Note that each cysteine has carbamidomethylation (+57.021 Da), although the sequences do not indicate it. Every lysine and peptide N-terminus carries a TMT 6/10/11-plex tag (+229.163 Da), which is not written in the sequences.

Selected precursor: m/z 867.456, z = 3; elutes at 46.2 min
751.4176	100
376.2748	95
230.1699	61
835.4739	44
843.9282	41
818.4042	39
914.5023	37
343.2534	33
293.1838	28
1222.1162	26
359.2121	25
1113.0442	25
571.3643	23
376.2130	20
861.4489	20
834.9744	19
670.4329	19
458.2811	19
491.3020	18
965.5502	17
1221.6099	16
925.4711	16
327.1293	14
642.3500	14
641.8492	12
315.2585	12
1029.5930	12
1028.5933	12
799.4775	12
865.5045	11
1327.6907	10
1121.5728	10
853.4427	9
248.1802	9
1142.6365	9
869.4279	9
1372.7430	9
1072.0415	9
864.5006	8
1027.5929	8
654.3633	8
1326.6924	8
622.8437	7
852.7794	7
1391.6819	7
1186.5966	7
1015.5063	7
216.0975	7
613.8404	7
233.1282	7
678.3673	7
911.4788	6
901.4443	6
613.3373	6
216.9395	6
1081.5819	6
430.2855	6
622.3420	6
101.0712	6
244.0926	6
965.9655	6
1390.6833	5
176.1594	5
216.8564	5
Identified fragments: 376.27 y1; 491.30 y2; 654.36 y3; 751.42 y4; 376.21 y4^2+; 864.50 y5; 965.55 y6; 843.93 y13^2+; 901.44 y14^2+; 965.97 y15^2+; 1015.51 y16^2+; 1072.04 y17^2+; 1121.57 y18^2+; 359.21 b1; 458.28 b2; 571.36 b3; 670.43 b4; 799.48 b5; 914.50 b6; 1027.59 b7; 430.29 a2; 861.45 precursor-H2O^3+; 216.10 int. NT; 101.07 imm. Q; 230.17 whole tag
Likeliest peptide: EVLVEDLNTGAQDTLPYDK + a sodium ion in place of a proton (+21.982 Da) (site open) [0.90]
Precursor neutral mass: 2599.346 Da

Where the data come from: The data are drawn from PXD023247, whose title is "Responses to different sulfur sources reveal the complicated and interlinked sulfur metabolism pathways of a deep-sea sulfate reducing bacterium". Sample organism: Oceanidesulfovibrio marinus. Sample details: run type: fraction series; strain: CS1; material: cells. The proteins underwent trypsin digestion. Setup: Q Exactive Plus, HCD.